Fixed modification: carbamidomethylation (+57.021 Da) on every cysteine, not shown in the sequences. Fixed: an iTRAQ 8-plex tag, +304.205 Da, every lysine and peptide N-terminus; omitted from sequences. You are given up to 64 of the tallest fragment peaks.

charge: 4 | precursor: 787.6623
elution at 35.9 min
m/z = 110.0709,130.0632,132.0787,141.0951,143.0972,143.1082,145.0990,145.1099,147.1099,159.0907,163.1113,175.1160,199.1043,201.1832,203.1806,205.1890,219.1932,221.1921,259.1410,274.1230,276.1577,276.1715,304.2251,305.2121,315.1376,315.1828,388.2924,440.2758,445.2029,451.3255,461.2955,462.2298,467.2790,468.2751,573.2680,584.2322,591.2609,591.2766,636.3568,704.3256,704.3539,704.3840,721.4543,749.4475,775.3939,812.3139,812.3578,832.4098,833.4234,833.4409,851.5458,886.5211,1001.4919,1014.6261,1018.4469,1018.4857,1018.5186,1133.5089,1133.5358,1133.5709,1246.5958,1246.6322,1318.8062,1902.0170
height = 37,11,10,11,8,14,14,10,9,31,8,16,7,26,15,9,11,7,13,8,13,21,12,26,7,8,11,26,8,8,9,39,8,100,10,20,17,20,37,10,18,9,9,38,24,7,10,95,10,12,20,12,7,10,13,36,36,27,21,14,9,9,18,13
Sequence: YPALHKPENQDIDWGALEGETR (confident)
Modified residues: only the fixed ones; Formula: C126[13C]14H215N37[15N]2O43; Mass error: -1.4 ppm; Intensity explained: 60%; Cleavages seen: 15 of 21; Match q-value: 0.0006; Source protein: Lymphocyte cytosolic protein 1 (LCP1, A0ABI7ZKA3); Protein positions: 498-519
Peaks accounted for: 175.1160 [y1]; 276.1715 [y2]; 462.2298 [y4]; 591.2766 [y5]; 704.3539 [y6]; 775.3939 [y7]; 832.4098 [y8]; 1018.4857 [y9]; 1133.5089 [y10]; 1246.5958 [y11]; 468.2751 [b1]; 636.3568 [b3]; 749.4475 [b4]; 886.5211 [b5]; 1318.8062 [b6]; 440.2758 [b6^3]; 1902.0170 [b11]; 259.1410 [y2-NH3]; 445.2029 [y4-NH3]; 573.2680 [y5-H2O]; 721.4543 [a4]; 584.2322 [int. PENQD]; 110.0709 [H immonium]; 159.0907 [W immonium]; 305.2121 [tag ion]

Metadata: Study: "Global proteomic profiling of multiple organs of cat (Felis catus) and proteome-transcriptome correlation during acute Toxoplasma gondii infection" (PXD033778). The material is from Felis catus. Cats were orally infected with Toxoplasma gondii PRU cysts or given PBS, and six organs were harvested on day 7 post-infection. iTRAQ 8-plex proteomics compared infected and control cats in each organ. Sample details: time: 7 days post-infection. The sample was digested using trypsin. Run on TripleTOF 5600.